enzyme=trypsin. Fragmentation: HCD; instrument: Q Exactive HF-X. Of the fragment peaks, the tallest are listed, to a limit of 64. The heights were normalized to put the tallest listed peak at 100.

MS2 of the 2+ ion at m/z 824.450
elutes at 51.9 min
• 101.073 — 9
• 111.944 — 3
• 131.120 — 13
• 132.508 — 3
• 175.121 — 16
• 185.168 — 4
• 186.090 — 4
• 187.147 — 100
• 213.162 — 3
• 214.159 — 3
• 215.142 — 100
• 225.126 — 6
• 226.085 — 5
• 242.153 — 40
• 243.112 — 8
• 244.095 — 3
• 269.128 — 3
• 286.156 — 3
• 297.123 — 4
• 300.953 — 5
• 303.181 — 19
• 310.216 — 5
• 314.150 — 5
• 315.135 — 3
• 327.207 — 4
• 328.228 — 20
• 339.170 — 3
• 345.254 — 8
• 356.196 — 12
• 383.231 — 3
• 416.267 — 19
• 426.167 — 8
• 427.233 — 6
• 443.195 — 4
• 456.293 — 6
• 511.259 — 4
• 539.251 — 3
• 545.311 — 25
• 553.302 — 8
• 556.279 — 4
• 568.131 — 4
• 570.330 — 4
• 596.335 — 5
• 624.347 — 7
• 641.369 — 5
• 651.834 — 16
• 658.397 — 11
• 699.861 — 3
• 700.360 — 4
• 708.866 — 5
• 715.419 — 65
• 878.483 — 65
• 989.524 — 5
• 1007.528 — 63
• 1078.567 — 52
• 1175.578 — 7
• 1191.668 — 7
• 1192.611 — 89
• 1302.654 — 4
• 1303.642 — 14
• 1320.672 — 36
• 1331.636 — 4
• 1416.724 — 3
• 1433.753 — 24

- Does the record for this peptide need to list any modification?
  Nope.

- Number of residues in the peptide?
  Length: 14 residues.

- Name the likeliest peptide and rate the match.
  #1 TILQNAEYGLEIQR | high

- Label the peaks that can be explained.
  101.073 is imm. Q; 175.121 is y1; 186.090 is NA internal; 187.147 is a2; 214.159 is LQ-CO internal; 215.142 is b2; 242.153 is LQ internal; 243.112 is QN internal; 286.156 is y2-NH3; 297.123 is NAE-H2O internal; 303.181 is y2; 310.216 is b3-H2O; 314.150 is QNA internal; 315.135 is NAE internal; 328.228 is b3; 356.196 is LQN internal; 416.267 is y3; 427.233 is LQNA internal; 443.195 is QNAE internal; 545.311 is y4; 553.302 is b5-NH3; 570.330 is b5; 624.347 is b6-NH3; 641.369 is b6; 651.834 is y11-H2O^2+; 658.397 is y5; 708.866 is y12-NH3^2+; 715.419 is y6; 878.483 is y7; 989.524 is y8-H2O; 1007.528 is y8; 1078.567 is y9; 1175.578 is y10-NH3; 1192.611 is y10; 1302.654 is y11-H2O; 1303.642 is y11-NH3; 1320.672 is y11; 1416.724 is y12-NH3; 1433.753 is y12

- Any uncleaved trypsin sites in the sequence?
  None.